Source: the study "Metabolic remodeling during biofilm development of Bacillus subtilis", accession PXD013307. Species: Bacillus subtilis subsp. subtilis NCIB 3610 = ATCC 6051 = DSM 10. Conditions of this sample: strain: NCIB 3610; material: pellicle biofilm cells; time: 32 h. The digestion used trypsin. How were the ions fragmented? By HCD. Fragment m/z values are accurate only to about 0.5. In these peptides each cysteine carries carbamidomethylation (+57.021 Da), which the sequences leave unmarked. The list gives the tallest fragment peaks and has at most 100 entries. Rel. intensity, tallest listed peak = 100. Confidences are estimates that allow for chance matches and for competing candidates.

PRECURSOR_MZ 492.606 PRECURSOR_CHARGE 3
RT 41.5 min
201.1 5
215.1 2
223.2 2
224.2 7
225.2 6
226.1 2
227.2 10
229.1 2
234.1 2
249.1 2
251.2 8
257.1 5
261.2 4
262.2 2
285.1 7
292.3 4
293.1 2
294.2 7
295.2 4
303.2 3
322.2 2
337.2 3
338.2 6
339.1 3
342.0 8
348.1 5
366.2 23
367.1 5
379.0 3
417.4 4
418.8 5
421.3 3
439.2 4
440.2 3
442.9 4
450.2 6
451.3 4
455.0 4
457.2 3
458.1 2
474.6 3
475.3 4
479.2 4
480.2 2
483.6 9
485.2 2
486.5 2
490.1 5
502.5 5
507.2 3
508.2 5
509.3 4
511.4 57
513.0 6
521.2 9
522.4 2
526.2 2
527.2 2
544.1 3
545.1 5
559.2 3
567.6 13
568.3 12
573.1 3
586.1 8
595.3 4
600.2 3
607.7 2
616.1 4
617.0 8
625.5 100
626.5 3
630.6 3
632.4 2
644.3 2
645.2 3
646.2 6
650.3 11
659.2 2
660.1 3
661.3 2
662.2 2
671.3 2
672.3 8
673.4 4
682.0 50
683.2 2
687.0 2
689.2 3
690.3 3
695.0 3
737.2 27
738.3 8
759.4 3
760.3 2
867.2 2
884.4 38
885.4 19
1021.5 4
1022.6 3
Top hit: LIDLHFSEAFKR, probability 99%
Modified residues: none | Molecular formula: C69H106N18O18 | Calculated mass: 1474.7932 Da | Share of listed intensity explained: 52% | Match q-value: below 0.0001 | Protein match: 2,3-diketo-5-methylthiopentyl-1-phosphate enolase (mtnW, O31666) | Position in protein: 101-112 | Protein's organism: Bacillus subtilis | Neutral mass: 1474.796 Da | Order not fixed by the main ion series: K11-R12
Assignments: 227.2 = b_2 | 303.2 = y_2 | 450.2 = y_3 | 511.4 = y_8 2+ | 521.2 = y_4 | 522.4 = y_4 isotope | 567.6 = y_9 2+ | 617.0 = y_10-NH3 2+ | 625.5 = y_10 2+ | 650.3 = y_5 | 682.0 = y_11 2+ | 737.2 = y_6 | 738.3 = y_6 isotope | 884.4 = y_7 | 885.4 = y_7 isotope | 1021.5 = y_8 | 1022.6 = y_8 isotope